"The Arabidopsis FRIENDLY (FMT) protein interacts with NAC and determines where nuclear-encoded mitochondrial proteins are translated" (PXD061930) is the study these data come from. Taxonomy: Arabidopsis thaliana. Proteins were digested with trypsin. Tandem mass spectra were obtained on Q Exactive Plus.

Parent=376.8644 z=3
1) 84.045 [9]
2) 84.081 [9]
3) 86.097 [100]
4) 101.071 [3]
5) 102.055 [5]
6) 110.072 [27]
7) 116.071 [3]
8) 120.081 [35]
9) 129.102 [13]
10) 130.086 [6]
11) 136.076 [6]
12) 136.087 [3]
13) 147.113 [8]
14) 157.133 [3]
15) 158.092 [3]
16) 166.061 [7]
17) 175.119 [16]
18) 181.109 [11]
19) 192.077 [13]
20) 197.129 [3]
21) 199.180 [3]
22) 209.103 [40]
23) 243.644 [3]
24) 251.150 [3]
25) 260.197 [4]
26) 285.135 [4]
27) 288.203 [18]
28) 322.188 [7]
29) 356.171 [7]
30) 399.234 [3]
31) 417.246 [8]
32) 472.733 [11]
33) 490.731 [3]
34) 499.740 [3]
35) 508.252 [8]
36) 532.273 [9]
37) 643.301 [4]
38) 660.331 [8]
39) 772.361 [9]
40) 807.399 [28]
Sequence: IAHFQDELR
Confidence: 0.99
Explained intensity: 79%; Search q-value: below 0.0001; Precursor neutral mass: 1127.571 Da
Annotation:
86.10	immonium L/I
209.10	int AH
120.08	immonium F
807.40	y6
110.07	immonium H
288.20	y2
175.12	y1
181.11	int AH-CO
472.73	y7++
532.27	y4
84.05	immonium E-H2O
660.33	y5
417.25	y3
508.25	y8++
356.17	int AHF
322.19	b3
102.06	immonium E
643.30	y5-NH3
285.14	int HF
399.23	y3-H2O
157.13	a2
101.07	immonium Q
499.74	y8-NH3++
158.09	y1-NH3